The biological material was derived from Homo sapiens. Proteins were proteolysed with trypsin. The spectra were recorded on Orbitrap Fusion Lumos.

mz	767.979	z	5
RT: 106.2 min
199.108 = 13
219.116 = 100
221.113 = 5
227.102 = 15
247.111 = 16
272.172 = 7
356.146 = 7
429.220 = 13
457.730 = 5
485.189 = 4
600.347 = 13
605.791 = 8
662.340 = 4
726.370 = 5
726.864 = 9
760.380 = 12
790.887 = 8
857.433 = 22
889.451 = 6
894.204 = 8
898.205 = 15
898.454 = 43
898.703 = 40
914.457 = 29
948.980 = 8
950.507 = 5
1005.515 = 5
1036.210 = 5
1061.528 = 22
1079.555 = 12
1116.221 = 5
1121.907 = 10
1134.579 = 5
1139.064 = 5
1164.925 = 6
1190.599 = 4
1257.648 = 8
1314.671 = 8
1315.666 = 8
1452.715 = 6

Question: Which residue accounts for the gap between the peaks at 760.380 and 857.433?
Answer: For a gap of 97.053, the match is proline (P), with residue mass 97.053.

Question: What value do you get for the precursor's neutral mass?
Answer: The calculation (m/z − 1.00728) × 5 returns 3834.859 Da.

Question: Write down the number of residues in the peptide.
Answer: Number of residues: 33.

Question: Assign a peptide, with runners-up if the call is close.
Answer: M(+15.99)VPEEEQELRAQLEQLTTKDHGPVFGPC(+57.02)SQLPR
How sure: confident, 99%

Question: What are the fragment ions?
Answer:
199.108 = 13 int(PE-CO)
219.116 = 100 a2
221.113 = 5 none
227.102 = 15 int(PE)
247.111 = 16 b2
272.172 = 7 y2
356.146 = 7 int(PEE)
429.220 = 13 y7++
457.730 = 5 y8++
485.189 = 4 int(PEEE)
600.347 = 13 y5
605.791 = 8 none
662.340 = 4 none
726.370 = 5 y13++
726.864 = 9 none
760.380 = 12 y6
790.887 = 8 none
857.433 = 22 y7
889.451 = 6 y16-H2O++
894.204 = 8 none
898.205 = 15 none
898.454 = 43 y16++
898.703 = 40 none
914.457 = 29 y8
948.980 = 8 y17++
950.507 = 5 none
1005.515 = 5 y18++
1036.210 = 5 none
1061.528 = 22 y9
1079.555 = 12 none
1116.221 = 5 none
1121.907 = 10 y29+++
1134.579 = 5 none
1139.064 = 5 none
1164.925 = 6 y30+++
1190.599 = 4 y21++
1257.648 = 8 y11
1314.671 = 8 y12
1315.666 = 8 y12 13C
1452.715 = 6 b25-H2O++

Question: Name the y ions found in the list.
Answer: y2, y5, y6, y7, y8, y9, y11, y12, y13, y16, y17, y18, y21, y29 and y30.

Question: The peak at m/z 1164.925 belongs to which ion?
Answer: m/z: 1164.925 | Ion: y30+++ | Description: the last 30 residues (EEEQELRAQLEQLTTKDHGPVFGPCSQLPR), charge 3+

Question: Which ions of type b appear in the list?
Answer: b2.

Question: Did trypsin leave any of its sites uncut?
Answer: 2, after R10 and K19.